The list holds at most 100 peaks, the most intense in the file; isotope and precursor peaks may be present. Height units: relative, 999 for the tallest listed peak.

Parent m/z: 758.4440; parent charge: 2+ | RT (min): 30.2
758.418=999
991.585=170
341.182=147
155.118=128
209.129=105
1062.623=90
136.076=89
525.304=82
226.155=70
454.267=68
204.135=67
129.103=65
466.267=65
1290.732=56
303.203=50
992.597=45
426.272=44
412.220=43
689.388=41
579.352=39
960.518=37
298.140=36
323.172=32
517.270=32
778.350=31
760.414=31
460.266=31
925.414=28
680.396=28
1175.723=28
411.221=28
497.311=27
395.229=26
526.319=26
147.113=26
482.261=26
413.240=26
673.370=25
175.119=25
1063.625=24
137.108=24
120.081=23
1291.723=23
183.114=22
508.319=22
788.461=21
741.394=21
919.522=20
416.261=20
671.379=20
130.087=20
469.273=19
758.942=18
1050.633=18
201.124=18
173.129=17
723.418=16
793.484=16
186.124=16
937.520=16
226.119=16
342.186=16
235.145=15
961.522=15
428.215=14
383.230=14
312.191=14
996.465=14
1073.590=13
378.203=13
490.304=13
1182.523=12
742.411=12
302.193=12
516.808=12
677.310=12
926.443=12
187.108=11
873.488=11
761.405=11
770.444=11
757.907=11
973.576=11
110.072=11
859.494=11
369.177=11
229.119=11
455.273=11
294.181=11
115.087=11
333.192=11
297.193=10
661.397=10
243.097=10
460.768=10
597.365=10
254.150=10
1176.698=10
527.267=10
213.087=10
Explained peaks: 147.113: y1; 204.135: y2; 303.203: y3; 466.267: y4; 579.352: y5; 680.396: y6; 793.484: y7; 991.585: y9; 1062.623: y10; 1290.732: y12; 226.155: b2; 341.182: b3; 454.267: b4; 525.304: b5; 469.273: b9(2+); 129.103: y1-H2O; 130.087: y1-NH3; 186.124: y2-H2O; 187.108: y2-NH3; 973.576: y9-H2O; 209.129: b2-NH3; 323.172: b3-H2O; 919.522: b9-H2O; 460.266: b9-H2O(2+); 516.808: b10-H2O(2+); 426.272: a4; 497.311: a5; 201.124: internal DI-CO; 229.119: internal DI; 294.181: internal PTL-H2O; 312.191: internal PTL; 378.203: internal TLY; 383.230: internal IAPT; 413.240: internal PTLT; 689.388: internal PTLTLY; 136.076: immonium Y; 342.186: b3 M+1; 455.273: b4 M+1; 460.768: b9-H2O(2+) M+1; 992.597: y9 M+1; 1063.625: y10 M+1
Ranked matches: {"(+26.02)-AKDIAPTLTLYVGK": "90%"}
Mods: an acetaldehyde adduct on the N-terminus
Theoretical neutral mass: 1514.8708 Da
Precursor mass error: +1.7 ppm
Share of listed intensity explained: 44%
Cleavages seen: 11 of 13
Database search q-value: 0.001
Observed mass: 1514.873 Da
Residues the ladder does not order: A1-K2, P6-T7

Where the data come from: Material from Ursus arctos arctos was analysed. The protease here was trypsin. Mass spectrometer Q Exactive HF, fragmentation HCD.